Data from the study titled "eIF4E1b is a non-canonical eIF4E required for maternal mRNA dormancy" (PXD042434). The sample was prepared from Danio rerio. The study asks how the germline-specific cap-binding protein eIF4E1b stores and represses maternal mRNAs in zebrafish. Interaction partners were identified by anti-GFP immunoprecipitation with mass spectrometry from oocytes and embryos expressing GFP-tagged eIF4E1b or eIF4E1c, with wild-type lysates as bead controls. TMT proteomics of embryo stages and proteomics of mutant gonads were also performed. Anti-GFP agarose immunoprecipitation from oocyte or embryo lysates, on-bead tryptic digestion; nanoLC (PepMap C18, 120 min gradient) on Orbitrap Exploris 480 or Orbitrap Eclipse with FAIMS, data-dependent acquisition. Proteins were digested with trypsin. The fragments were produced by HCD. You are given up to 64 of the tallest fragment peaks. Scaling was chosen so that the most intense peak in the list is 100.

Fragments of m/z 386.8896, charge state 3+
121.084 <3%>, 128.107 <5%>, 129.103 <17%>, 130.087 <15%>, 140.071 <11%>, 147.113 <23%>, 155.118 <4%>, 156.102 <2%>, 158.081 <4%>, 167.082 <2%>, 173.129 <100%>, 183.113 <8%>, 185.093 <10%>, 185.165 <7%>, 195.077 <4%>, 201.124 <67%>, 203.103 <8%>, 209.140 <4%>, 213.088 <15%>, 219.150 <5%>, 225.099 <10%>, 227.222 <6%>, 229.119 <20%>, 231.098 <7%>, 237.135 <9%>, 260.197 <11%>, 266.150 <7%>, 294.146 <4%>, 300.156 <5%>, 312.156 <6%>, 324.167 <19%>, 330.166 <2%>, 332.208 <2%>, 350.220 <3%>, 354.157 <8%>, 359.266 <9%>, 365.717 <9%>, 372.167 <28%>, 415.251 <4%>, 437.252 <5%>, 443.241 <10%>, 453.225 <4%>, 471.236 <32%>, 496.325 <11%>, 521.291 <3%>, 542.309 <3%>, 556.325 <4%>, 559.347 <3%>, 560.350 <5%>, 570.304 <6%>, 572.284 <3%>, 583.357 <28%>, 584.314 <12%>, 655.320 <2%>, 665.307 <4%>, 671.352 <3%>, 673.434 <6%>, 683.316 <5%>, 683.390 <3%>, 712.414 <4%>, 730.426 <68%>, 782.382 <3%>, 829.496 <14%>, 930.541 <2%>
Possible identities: {"VETVFSHVLK": "very high"}
Modifications: none; Calculated mass: 1157.6445 Da; Error: +2.2 ppm; Bond coverage: 8 of 9; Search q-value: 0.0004; Protein match: Dolichyl-diphosphooligosaccharide--protein glycosyltransferase subunit 1 (rpn1, Q8AYB9); Taxon: Danio rerio; Measured neutral mass: 1157.647 Da; Order taken from the database: V1-E2
Interpreted peaks: {"y1-H2O": 129.103, "y1-NH3": 130.087, "y1": 147.113, "a2": 201.124, "internal-ET-CO": 203.103, "internal-HV-CO": 209.140, "internal-ET-H2O": 213.088, "internal-SH": 225.099, "b2": 229.119, "internal-ET": 231.098, "internal-HV": 237.135, "y2": 260.197, "b3-H2O": 312.156, "internal-SHV": 324.167, "b3": 330.166, "internal-HVL": 350.220, "internal-FSH-H2O": 354.157, "y3": 359.266, "y6^2": 365.717, "internal-FSH": 372.167, "y7^2": 415.251, "internal-SHVL": 437.252, "internal-VFSH": 471.236, "y4": 496.325, "y9-H2O^2": 521.291, "y5": 583.357, "y6-H2O": 712.414, "y6": 730.426, "b7-H2O": 782.382, "y7": 829.496, "y8": 930.541}